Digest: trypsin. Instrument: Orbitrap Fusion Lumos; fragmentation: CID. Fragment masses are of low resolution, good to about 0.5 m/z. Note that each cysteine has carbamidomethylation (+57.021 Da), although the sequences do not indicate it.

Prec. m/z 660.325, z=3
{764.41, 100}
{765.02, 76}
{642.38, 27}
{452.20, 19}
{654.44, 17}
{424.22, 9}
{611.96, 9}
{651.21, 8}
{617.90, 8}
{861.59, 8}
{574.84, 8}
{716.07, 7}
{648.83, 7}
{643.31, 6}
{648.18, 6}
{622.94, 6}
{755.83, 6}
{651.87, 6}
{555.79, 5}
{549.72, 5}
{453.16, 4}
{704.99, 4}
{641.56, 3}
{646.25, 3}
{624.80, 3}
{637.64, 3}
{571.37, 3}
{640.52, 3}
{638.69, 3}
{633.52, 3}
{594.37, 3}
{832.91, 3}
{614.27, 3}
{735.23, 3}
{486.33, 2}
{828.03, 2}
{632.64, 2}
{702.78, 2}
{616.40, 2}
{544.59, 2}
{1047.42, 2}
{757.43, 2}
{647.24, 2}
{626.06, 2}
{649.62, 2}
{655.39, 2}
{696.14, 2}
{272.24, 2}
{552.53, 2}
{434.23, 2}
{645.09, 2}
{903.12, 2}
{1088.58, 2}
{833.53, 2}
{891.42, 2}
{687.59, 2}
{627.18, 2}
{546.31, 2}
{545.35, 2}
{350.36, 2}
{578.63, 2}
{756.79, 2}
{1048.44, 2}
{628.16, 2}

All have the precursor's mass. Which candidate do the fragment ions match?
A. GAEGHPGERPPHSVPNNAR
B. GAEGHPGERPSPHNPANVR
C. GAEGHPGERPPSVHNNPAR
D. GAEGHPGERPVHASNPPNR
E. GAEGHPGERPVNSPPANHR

Final answer: A, GAEGHPGERPPHSVPNNAR.

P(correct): 99%
Identified fragments: y14(2+) (764.41), b5 (452.20), parent-H2O(3+) (654.44), a5 (424.22), b12(2+) (611.96), y16(2+) (861.59), y13(2+) (716.07), y11(2+) (622.94), b5 iso1 (453.16), b14(2+) (704.99), y5 (571.37), y15(2+) (832.91), b8 (735.23), y7 (757.43), y10 (1088.58), b9 (891.42)